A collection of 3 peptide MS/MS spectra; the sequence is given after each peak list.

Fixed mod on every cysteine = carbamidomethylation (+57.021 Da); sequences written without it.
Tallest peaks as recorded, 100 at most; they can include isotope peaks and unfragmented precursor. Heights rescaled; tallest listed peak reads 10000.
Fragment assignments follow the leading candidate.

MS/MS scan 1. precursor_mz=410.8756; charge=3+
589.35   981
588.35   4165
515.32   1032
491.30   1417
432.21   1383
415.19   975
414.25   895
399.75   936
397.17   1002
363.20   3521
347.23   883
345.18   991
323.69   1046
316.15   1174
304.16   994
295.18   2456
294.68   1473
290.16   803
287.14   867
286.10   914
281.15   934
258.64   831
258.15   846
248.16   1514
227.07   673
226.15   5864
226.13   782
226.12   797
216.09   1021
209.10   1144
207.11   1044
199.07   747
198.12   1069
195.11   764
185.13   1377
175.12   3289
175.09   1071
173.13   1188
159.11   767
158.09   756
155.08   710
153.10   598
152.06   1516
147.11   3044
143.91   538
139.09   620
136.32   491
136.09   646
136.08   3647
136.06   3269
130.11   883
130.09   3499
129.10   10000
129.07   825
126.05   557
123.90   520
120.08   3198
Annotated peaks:
- y1 +K, 147.11
- b2 +KE, 258.15
- b3 +S, 345.18
- b4 +S, 432.21
- y1-H2O, 129.10
- y1-NH3, 130.09
- y3-H3PO4, 363.20
- y4-H3PO4, 491.30
- y5-H3PO4, 588.35
- y5-H3PO4++, 294.68
- b4-NH3, 415.19
- immonium F, 120.08
- y1-H2O iso1, 130.11
- y5-H3PO4 iso1, 589.35
Call: KESSLPKS[Phospho]FK (high, 99%)
PTMs: phosphorylation on S8; Theoretical neutral mass: 1229.6057 Da; Explained intensity: 41%

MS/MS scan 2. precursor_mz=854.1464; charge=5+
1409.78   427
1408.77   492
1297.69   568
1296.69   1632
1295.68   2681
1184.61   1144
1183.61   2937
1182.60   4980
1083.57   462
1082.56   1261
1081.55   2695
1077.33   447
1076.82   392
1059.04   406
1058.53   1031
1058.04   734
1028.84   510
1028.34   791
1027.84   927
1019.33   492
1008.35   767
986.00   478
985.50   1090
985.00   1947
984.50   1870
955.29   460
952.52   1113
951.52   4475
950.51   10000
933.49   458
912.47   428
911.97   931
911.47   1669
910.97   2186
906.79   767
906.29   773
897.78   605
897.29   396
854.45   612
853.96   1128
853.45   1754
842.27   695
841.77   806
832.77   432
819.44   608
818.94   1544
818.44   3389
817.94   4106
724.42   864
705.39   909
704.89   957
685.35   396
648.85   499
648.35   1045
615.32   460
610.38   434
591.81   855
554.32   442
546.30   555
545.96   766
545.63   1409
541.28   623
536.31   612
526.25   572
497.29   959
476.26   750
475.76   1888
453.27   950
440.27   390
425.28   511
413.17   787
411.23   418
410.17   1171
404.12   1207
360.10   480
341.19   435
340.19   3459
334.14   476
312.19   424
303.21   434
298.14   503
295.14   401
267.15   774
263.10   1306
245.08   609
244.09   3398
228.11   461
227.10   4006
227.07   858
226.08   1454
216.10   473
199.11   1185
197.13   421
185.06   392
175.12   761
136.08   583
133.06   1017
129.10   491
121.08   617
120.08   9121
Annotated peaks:
- y1 +R, 175.12
- y2 +K, 303.21
- y3 +H, 440.27
- y4 +G, 497.29
- y5 +L, 610.38
- y6 +N, 724.42
- y8 +PE, 950.51
- y8++, 475.76
- y9 +M, 1081.55
- y9++, 541.28
- y10 +T, 1182.60
- y10++, 591.81
- y11 +I, 1295.68
- y11++, 648.35
- y12 +I, 1408.77
- y12++, 704.89
- y14++ +PE, 817.94
- y14+++, 545.63
- y16++ +DA, 910.97
- y17++ +F, 984.50
- y18++ +F, 1058.04
- b2 +DQ, 244.09
- b3 +C, 404.12
- b9, 1008.35
- b18++, 1076.82
- y8-NH3, 933.49
- b2-H2O, 226.08
- b2-NH3, 227.07
- b15-H3PO4++, 841.77
- b16-H3PO4++, 906.29
- b18-H3PO4++, 1027.84
- a2, 216.10
- int. PE-CO, 199.11
- int. PE, 227.10
- int. DE, 245.08
- int. FD, 263.10
- int. FF-CO, 267.15
- int. FF, 295.14
- int. APE, 298.14
- int. FDA, 334.14
- int. PEI, 340.19
- int. DED, 360.10
- int. FFD, 410.17
- int. APEI, 411.23
- int. DAPE, 413.17
- int. PEII, 453.27
- int. PEIIT, 554.32
- int. PEIITM, 685.35
- immonium F, 120.08
- immonium F iso1, 121.08
- int. PE iso1, 228.11
- int. PEI iso1, 341.19
- y8++ iso1, 476.26
- y14+++ iso1, 545.96
- y14+++ iso2, 546.30
- y11++ iso1, 648.85
- y12++ iso1, 705.39
- y14++ iso1, 818.44
- y14++ iso2, 818.94
- y14++ iso3, 819.44
- b15-H3PO4++ iso1, 842.27
- b16-H3PO4++ iso1, 906.79
- y16++ iso1, 911.47
- y16++ iso2, 911.97
- y16++ iso3, 912.47
- y8 iso1, 951.52
- y8 iso2, 952.52
- y17++ iso1, 985.00
- y17++ iso2, 985.50
- y17++ iso3, 986.00
- b18-H3PO4++ iso1, 1028.34
- b18-H3PO4++ iso2, 1028.84
- y18++ iso1, 1058.53
- y18++ iso2, 1059.04
- b18++ iso1, 1077.33
- y9 iso1, 1082.56
- y9 iso2, 1083.57
- y10 iso1, 1183.61
- y10 iso2, 1184.61
- y11 iso1, 1296.69
- y11 iso2, 1297.69
- y12 iso1, 1409.78
Call: DQCCSGKGDMS[Phospho]DEDDENEFFDAPEIITMPENLGHKR (fairly high, 95%)
PTMs: phosphorylation on S11; Theoretical neutral mass: 4265.6960 Da; Explained intensity: 91%

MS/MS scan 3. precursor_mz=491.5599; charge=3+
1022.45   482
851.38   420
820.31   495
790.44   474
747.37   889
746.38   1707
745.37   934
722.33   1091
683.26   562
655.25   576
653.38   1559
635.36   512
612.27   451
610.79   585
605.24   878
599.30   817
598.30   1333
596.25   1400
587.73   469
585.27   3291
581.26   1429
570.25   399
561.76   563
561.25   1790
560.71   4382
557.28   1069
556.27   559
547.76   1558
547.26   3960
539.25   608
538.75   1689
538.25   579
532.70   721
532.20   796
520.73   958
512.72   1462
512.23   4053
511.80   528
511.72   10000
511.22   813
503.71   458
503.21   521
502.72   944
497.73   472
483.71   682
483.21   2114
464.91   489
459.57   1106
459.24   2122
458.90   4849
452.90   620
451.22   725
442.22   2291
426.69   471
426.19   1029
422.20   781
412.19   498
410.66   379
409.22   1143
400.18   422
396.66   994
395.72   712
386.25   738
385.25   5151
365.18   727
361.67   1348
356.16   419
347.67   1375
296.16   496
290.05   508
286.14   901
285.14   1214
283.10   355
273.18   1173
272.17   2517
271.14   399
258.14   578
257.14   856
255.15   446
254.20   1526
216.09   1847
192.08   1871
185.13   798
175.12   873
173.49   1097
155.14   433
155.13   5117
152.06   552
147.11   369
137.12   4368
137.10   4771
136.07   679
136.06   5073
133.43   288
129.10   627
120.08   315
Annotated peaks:
- y1 +K[Label:13C(6)15N(2)], 155.13
- y2 +V, 254.20
- y6, 653.38
- y7 +H, 790.44
- y7++, 395.72
- b2 +R[Label:13C(6)15N(4)]E, 296.16
- b5 +S[Phospho]GY, 683.26
- b6 +H, 820.31
- b6++, 410.66
- b8++ +EN, 532.20
- b9++ +G, 560.71
- y1-H2O, 137.12
- y6-H2O, 635.36
- b3-H3PO4, 365.18
- b4-H3PO4, 422.20
- b5-H3PO4, 585.27
- b6-H3PO4, 722.33
- b6-H3PO4++, 361.67
- b7-H3PO4, 851.38
- b7-H3PO4++, 426.19
- b8-H3PO4++, 483.21
- b9-H3PO4, 1022.45
- b9-H3PO4++, 511.72
- b10-H3PO4++, 561.25
- b11-H3PO4++, 610.79
- a5, 655.25
- precursor-H3PO4+++, 458.90
- int. NGV, 271.14
- int. ENGV, 400.18
- immonium Y, 136.07
- b7-H3PO4++ iso1, 426.69
- precursor-H3PO4+++ iso1, 459.24
- precursor-H3PO4+++ iso2, 459.57
- b8-H3PO4++ iso1, 483.71
- b9-H3PO4++ iso1, 512.23
- b9-H3PO4++ iso2, 512.72
- b8++ iso1, 532.70
- b10-H3PO4++ iso1, 561.76
Call: R[Label:13C(6)15N(4)]ES[Phospho]GYHENGVVK[Label:13C(6)15N(2)] (high, 99%)
PTMs: a heavy SILAC label on R1, phosphorylation on S3 and a heavy SILAC label on K12; Theoretical neutral mass: 1471.6576 Da; Explained intensity: 48%

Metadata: Taxonomy: Homo sapiens. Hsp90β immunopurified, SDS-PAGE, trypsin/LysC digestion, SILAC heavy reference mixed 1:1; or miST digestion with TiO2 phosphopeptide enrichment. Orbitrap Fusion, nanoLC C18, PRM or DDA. Acquisition was done on Orbitrap Fusion.